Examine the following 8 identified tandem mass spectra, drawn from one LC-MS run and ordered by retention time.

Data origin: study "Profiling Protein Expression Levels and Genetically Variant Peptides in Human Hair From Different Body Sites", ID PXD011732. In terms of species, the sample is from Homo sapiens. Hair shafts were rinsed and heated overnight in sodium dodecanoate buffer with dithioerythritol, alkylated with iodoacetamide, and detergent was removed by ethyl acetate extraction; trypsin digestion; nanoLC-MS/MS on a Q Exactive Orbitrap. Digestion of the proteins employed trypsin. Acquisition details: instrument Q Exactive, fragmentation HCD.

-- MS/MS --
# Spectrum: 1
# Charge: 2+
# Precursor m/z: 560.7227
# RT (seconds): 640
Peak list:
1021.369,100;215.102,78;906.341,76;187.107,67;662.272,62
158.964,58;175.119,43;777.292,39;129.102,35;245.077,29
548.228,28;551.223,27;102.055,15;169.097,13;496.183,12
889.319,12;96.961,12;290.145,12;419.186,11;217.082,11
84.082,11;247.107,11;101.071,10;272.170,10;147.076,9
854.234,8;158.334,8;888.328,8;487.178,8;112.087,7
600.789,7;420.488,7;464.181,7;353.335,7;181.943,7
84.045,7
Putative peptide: VDEDNEEDR
Assignment confidence: 99%
Formula: C42H65N13O23
Calculated monoisotopic mass: 1119.4316 Da
Share of listed intensity explained: 69%
Protein: Calcium homeostasis modulator protein 4 (CALHM4, Q5JW98)
Annotated peaks: 84.045 is Imm-E-H2O; 102.055 is Imm-E; 112.087 is Imm-R-NH3; 175.119 is y1; 187.107 is a2; 215.102 is b2; 217.082 is internal DE-CO; 245.077 is internal DE; 290.145 is y2; 419.186 is y3; 548.228 is y4; 662.272 is y5; 777.292 is y6; 888.328 is y7-H2O; 889.319 is y7-NH3; 906.341 is y7; 1021.369 is y8

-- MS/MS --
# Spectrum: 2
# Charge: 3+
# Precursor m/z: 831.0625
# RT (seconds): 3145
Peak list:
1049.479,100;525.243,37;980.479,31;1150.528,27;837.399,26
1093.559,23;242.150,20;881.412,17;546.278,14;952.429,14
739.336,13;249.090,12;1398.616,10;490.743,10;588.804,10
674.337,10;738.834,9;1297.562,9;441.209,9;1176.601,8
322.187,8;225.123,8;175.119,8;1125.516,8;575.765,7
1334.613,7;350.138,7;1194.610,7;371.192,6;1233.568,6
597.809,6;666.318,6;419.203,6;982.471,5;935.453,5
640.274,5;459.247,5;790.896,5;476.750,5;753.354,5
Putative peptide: IQEASHSQVLTM[+15.9949]TPDYQSHFR
Assignment confidence: 99%
Formula: C107H163N31O36S
Calculated monoisotopic mass: 2490.1598 Da
Share of listed intensity explained: 92%
Protein: Keratin, type I cuticular Ha2 (KRT32, Q14532)
Annotated peaks: 175.119 is y1; 225.123 is b2-NH3; 242.150 is b2; 249.090 is internal TM[+15.9949]; 322.187 is y2; 350.138 is internal TM[+15.9949]T; 371.192 is b3; 419.203 is y6(2+); 441.209 is b8(2+); 459.247 is y3; 490.743 is b9(2+); 525.243 is y8(2+); 546.278 is y4; 575.765 is y9(2+); 588.804 is b11-H2O(2+); 597.809 is b11(2+); 640.274 is y10-H2O(2+); 666.318 is b6; 674.337 is y5; 753.354 is b7; 837.399 is y6; 881.412 is b8; 952.429 is y7; 980.479 is b9; 1049.479 is y8; 1093.559 is b10; 1125.516 is y19(2+); 1150.528 is y9; 1176.601 is b11-H2O; 1194.610 is b11; 1233.568 is y10-CH4SO; 1297.562 is y10; 1334.613 is y11-CH4SO; 1398.616 is y11

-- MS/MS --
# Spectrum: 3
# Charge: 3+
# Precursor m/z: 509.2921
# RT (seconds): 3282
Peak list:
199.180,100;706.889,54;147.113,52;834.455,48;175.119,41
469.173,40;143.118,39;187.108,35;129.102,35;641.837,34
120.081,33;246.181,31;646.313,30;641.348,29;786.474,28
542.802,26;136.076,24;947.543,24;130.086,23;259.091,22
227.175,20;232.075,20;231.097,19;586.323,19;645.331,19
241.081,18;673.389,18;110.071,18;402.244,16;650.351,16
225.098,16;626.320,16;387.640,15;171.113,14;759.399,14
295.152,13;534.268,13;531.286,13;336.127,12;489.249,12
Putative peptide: ILQSHISDTSVVVK
Assignment confidence: 99%
Formula: C67H116N18O22
Calculated monoisotopic mass: 1524.8512 Da
Share of listed intensity explained: 54%
Annotated peaks: 110.071 is Imm-H; 129.102 is y1-H2O; 130.086 is y1-NH3; 147.113 is y1; 187.108 is internal SV; 199.180 is a2; 225.098 is internal SH; 227.175 is b2; 246.181 is y2; 542.802 is y10(2+); 586.323 is y11(2+); 641.348 is y12-H2O(2+); 641.837 is y12-NH3(2+); 650.351 is y12(2+); 706.889 is y13(2+); 834.455 is y8; 947.543 is y9

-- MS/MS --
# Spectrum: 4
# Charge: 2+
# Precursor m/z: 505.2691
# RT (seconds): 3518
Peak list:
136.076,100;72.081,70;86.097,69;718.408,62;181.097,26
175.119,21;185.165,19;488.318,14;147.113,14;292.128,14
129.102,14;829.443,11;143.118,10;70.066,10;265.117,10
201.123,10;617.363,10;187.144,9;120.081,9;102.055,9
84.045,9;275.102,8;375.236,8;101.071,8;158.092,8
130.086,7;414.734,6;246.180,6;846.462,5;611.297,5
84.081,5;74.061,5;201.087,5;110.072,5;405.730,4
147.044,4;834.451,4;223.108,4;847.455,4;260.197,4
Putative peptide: YQTELSLR
Assignment confidence: 99%
Formula: C44H72N12O15
Calculated monoisotopic mass: 1008.5240 Da
Share of listed intensity explained: 60%
Protein: Keratin, type I cuticular Ha1 (KRT31, Q15323)
Annotated peaks: 74.061 is Imm-T; 84.045 is Imm-E-H2O; 86.097 is Imm-L/I; 101.071 is Imm-Q; 102.055 is Imm-E; 136.076 is Imm-Y; 158.092 is y1-NH3; 175.119 is y1; 201.123 is internal LS; 275.102 is b2-NH3; 292.128 is b2; 375.236 is y3; 414.734 is y7-H2O(2+); 488.318 is y4; 617.363 is y5; 718.408 is y6; 829.443 is y7-NH3; 846.462 is y7

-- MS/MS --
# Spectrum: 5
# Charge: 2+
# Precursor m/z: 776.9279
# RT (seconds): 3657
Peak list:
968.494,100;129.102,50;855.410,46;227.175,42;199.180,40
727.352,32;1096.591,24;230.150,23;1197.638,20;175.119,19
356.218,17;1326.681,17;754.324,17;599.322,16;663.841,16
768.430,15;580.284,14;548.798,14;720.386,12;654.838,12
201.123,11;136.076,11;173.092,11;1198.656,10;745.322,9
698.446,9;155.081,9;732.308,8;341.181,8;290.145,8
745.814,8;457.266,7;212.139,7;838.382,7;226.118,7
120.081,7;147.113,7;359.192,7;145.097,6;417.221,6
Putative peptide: LLETKLQFYQNR
Assignment confidence: 99%
Formula: C71H113N19O20
Calculated monoisotopic mass: 1551.8409 Da
Share of listed intensity explained: 75%
Annotated peaks: 120.081 is Imm-F; 136.076 is Imm-Y; 175.119 is y1; 199.180 is a2; 212.139 is internal TK-H2O; 227.175 is b2; 230.150 is internal TK; 341.181 is internal ETK-H2O; 356.218 is b3; 359.192 is internal ETK; 417.221 is y3; 457.266 is b4; 548.798 is y8(2+); 580.284 is y4; 599.322 is y9(2+); 654.838 is y10-H2O(2+); 663.841 is y10(2+); 698.446 is b6; 720.386 is y11(2+); 727.352 is y5; 838.382 is y6-NH3; 855.410 is y6; 968.494 is y7; 1096.591 is y8; 1197.638 is y9; 1326.681 is y10

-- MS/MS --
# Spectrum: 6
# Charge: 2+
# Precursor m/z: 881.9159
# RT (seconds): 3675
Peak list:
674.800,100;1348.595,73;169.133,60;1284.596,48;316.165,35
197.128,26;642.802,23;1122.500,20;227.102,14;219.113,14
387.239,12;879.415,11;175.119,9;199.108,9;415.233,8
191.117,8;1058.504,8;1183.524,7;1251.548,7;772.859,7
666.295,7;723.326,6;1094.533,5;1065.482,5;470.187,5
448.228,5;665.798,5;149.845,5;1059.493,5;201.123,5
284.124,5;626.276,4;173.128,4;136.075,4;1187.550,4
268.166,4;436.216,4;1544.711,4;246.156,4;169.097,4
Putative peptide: FAPVPEGGEGVM[+15.9949]QSWR
Assignment confidence: 99%
Formula: C78H115N21O24S
Calculated monoisotopic mass: 1761.8145 Da
Share of listed intensity explained: 93%
Protein: Desmoglein-4 (DSG4, Q86SJ6)
Annotated peaks: 169.097 is internal AP; 169.133 is internal PV-CO; 175.119 is y1; 191.117 is a2; 197.128 is internal PV; 199.108 is internal PE-CO; 219.113 is b2; 227.102 is internal PE; 268.166 is internal APV; 284.124 is internal PEG; 316.165 is b3; 387.239 is a4; 415.233 is b4; 448.228 is y3; 470.187 is internal PEGGE; 626.276 is y11(2+); 642.802 is y12-CH4SO(2+); 665.798 is y12-H2O(2+); 666.295 is y12-NH3(2+); 674.800 is y12(2+); 723.326 is y5; 772.859 is y14(2+); 879.415 is y7; 1058.504 is y10-CH4SO; 1065.482 is y9; 1122.500 is y10; 1187.550 is b12; 1251.548 is y11; 1284.596 is y12-CH4SO; 1348.595 is y12; 1544.711 is y14

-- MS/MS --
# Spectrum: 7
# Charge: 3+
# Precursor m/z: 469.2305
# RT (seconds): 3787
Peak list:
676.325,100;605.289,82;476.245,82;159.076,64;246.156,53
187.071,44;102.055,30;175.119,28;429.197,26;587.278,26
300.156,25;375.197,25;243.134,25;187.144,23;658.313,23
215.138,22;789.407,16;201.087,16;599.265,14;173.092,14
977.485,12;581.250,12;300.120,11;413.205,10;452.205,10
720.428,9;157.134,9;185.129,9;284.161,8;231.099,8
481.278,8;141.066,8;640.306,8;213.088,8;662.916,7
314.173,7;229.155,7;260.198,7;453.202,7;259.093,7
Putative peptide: DALESTLAETEAR
Assignment confidence: 99%
Formula: C57H96N16O25
Calculated monoisotopic mass: 1404.6733 Da
Share of listed intensity explained: 87%
Protein: Keratin, type I cuticular Ha5 (KRT35, Q92764)
Annotated peaks: 102.055 is Imm-E; 157.134 is internal AL-CO; 159.076 is a2; 173.092 is internal AE-CO; 175.119 is y1; 185.129 is internal AL; 187.071 is b2; 187.144 is internal TL-CO; 201.087 is internal AE; 213.088 is internal ET-H2O; 215.138 is internal TL; 231.099 is internal ET; 243.134 is internal LE; 246.156 is y2; 300.156 is b3; 314.173 is internal ALE; 375.197 is y3; 429.197 is b4; 476.245 is y4; 587.278 is y5-H2O; 599.265 is b6-H2O; 605.289 is y5; 658.313 is y6-H2O; 676.325 is y6; 789.407 is y7; 977.485 is y9

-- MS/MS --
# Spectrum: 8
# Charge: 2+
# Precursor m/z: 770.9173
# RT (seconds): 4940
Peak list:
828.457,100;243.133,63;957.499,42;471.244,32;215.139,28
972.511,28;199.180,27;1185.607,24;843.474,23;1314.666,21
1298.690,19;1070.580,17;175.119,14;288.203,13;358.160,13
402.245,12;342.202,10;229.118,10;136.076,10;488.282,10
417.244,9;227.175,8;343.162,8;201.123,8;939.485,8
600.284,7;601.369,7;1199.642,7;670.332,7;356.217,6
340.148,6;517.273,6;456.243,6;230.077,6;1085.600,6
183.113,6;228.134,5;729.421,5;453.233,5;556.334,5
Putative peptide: IELDIEPTIDLNR
Assignment confidence: 99%
Formula: C67H113N17O24
Calculated monoisotopic mass: 1539.8144 Da
Share of listed intensity explained: 69%
Annotated peaks: 175.119 is y1; 201.123 is internal LD-CO; 215.139 is a2; 228.134 is internal LN; 229.118 is internal LD; 243.133 is b2; 340.148 is internal ELD-H2O; 342.202 is internal LDI; 343.162 is internal DLN; 356.217 is b3; 358.160 is internal ELD; 402.245 is y3; 453.233 is b4-H2O; 456.243 is internal IDLN; 471.244 is b4; 517.273 is y4; 828.457 is y7; 939.485 is y8-H2O; 957.499 is y8; 1070.580 is y9; 1185.607 is y10; 1298.690 is y11